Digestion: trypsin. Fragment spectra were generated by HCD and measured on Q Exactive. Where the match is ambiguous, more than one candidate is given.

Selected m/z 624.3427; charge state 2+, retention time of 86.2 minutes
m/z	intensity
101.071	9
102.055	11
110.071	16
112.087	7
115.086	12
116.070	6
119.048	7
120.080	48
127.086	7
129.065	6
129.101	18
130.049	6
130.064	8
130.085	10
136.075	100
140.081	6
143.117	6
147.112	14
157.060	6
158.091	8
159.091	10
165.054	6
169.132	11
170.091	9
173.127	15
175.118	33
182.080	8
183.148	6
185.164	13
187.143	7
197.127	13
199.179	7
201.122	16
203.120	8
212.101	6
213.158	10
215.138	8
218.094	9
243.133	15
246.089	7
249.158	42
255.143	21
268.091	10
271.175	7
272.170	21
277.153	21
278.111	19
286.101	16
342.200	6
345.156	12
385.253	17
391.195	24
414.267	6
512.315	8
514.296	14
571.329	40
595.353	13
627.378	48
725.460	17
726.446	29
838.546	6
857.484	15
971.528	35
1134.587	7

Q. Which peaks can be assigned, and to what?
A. y1 (175.118) | y2 (272.170) | y3 (385.253) | y4 (514.296) | y5 (627.378) | y6 (726.446) | y7 (857.484) | y8 (971.528) | y9 (1134.587) | b2 (277.153) | b3 (391.195) | y1-NH3 (158.091) | y2-NH3 (255.143) | a2 (249.158) | int(VI-CO) (185.164) | int(VI) (213.158) | int(IE-CO) (215.138) | int(NM-CO) (218.094) | int(IE) (243.133) | int(NM) (246.089) | int(YN) (278.111) | int(VIE) (342.200) | int(NMV) (345.156) | immonium E (102.055) | immonium R-NH3 (112.087) | immonium Y (136.075)

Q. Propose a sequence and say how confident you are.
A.
  IYNMVIEIPR [0.99]